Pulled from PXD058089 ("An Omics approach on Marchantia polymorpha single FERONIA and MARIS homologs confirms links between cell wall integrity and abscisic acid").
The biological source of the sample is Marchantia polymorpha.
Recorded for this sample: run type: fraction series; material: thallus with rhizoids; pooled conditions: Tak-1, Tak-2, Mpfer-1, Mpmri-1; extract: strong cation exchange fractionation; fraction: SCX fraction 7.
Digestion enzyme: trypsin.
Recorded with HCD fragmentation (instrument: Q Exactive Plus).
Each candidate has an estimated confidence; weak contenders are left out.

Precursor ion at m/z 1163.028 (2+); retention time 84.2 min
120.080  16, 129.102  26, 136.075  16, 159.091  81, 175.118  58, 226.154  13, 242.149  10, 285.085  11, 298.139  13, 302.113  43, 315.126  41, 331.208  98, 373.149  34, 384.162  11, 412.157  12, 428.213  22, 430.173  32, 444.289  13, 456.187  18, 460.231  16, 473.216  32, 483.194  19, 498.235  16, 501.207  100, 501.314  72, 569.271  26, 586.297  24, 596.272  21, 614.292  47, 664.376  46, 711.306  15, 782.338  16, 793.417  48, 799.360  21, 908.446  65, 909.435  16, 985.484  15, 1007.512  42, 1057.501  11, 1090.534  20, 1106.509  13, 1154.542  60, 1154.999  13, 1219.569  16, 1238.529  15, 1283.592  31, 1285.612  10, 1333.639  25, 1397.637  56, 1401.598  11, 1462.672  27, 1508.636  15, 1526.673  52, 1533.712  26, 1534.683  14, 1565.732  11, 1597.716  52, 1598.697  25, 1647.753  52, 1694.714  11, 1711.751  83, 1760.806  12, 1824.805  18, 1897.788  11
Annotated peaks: Imm-Y at 136.075, Imm-W at 159.091, y1 at 175.118, int WD at 302.113, int NAE at 315.126, y3 at 331.208, int AWD at 373.149, b4-H2O at 412.157, int INAE at 428.213, b4 at 430.173, y4 at 444.289, a5 at 473.216, b5-H2O at 483.194, b5 at 501.207, y5 at 501.314, a6 at 586.297, b6 at 614.292, y6 at 664.376, b7-NH3 at 711.306, b8-NH3 at 782.338, y7 at 793.417, y8 at 908.446, y9 at 1007.512, y10 at 1154.542, y11 at 1283.592, y12-CH4SO at 1333.639, y12 at 1397.637, y13-CH4SO at 1462.672, y13 at 1526.673, y14-CH4SO at 1533.712, y14 at 1597.716, y15-CH4SO at 1647.753, y15-NH3 at 1694.714, y15 at 1711.751
Sequences that fit:
* GAWDAINAENEM[+15.9949]VDEYGIGVR: 99%
Chemical formula: C99H149N27O36S
Intensity explained: 76%
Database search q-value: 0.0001
Protein: Coatomer subunit gamma (AXG93_2839s1150, A0A176VDS9)
Taxon: Marchantia polymorpha